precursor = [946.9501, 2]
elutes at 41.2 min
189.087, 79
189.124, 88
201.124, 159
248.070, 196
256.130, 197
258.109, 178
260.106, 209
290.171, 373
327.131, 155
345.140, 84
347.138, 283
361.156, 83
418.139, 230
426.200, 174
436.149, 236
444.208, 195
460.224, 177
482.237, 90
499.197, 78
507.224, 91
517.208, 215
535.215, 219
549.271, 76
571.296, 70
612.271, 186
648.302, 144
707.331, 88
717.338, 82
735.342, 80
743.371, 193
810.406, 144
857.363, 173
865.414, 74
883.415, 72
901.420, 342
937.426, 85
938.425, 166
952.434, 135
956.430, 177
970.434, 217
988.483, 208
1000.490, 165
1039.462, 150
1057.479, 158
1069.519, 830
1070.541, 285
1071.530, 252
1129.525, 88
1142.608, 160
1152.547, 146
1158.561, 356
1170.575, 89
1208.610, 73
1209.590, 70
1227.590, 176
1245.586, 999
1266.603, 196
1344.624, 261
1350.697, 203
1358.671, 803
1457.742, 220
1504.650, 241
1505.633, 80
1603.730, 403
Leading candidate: STSC[+57.0215]VLSSAVHSQC[+57.0215]VTGL (high)
Modified residues: carbamidomethylation on C4 and carbamidomethylation on C14; Theoretical neutral mass: 1891.8768 Da; Share of listed intensity explained: 59%; From protein: Methylosome protein WDR77 (WDR77, Q9BQA1); Location: 244-261; Taxon: Homo sapiens; Observed mass: 1891.886 Da; Residues whose order the peaks leave open: S1-T2, S3-C4, S12-Q13, G17-L18
Marked peaks: 189.087: b2; 189.124: y2; 201.124: int LS; 248.070: int SC[+57.0215]; 258.109: b3-H2O; 260.106: int C[+57.0215]V; 290.171: y3; 347.138: int SC[+57.0215]V; 361.156: int C[+57.0215]VT; 418.139: b4-H2O; 436.149: b4; 460.224: int SC[+57.0215]VL; 507.224: a5; 517.208: b5-H2O; 535.215: b5; 549.271: y5; 648.302: b6; 735.342: b7; 883.415: y8-H2O; 901.420: y8; 938.425: prec-NH3(2+); 1000.490: y9; 1071.530: y10; 1129.525: b11; 1158.561: y11; 1227.590: y12-H2O; 1245.586: y12; 1344.624: b13; 1358.671: y13; 1457.742: y14; 1504.650: b14; 1603.730: b15

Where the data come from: The biological material was derived from Homo sapiens. The sample: run type: fraction series; material: cell lysate tryptic digest; method: 2D SCX-RP UHPLC-MS/MS, short gradients; fraction: SCX 5 mM salt step. Fragmentation by HCD.